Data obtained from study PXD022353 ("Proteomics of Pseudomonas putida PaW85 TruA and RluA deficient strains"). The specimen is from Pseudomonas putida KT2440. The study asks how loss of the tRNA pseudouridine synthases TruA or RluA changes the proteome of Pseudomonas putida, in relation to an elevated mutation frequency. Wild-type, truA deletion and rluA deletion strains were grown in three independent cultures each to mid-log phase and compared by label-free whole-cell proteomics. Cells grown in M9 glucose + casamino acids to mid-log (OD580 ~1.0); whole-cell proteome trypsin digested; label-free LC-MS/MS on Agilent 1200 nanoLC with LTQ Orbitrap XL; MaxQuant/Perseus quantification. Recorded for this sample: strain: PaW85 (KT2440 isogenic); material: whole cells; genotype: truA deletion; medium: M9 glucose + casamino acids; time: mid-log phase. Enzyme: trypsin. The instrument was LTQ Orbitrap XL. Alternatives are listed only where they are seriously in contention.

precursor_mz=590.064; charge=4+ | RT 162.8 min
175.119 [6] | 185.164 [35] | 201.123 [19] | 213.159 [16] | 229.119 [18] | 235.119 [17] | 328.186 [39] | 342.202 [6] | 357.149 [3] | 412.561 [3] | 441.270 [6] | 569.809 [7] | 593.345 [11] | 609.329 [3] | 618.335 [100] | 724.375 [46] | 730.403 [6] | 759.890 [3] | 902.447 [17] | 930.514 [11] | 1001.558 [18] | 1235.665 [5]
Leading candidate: VLDLIGNNAPDPHASLHSAFLR
Confidence in the match: very strong
Chemical formula: C105H165N31O31
Matched intensity: 100%
Protein match: Deoxyguanosinetriphosphate triphosphohydrolase-like protein (dgt, Q88L33)
Protein positions: 395-416
Protein's organism: Pseudomonas putida
Peak annotations:
y(11) 2+	618.335
y(13) 2+	724.375
b(3)	328.186
a(2)	185.164
int(SL)	201.123
int(LD)	229.119
y(9)	1001.558
y(17) 2+	902.447
int(PH)	235.119
b(2)	213.159
y(8)	930.514
y(5)	593.345
y(10) 2+	569.809
int(LDL)	342.202
y(1)	175.119
b(4)	441.270
y(6)	730.403
y(11)	1235.665
y(14) 2+	759.890
y(11)-H2O 2+	609.329
y(11) 3+	412.561
int(GNNA)	357.149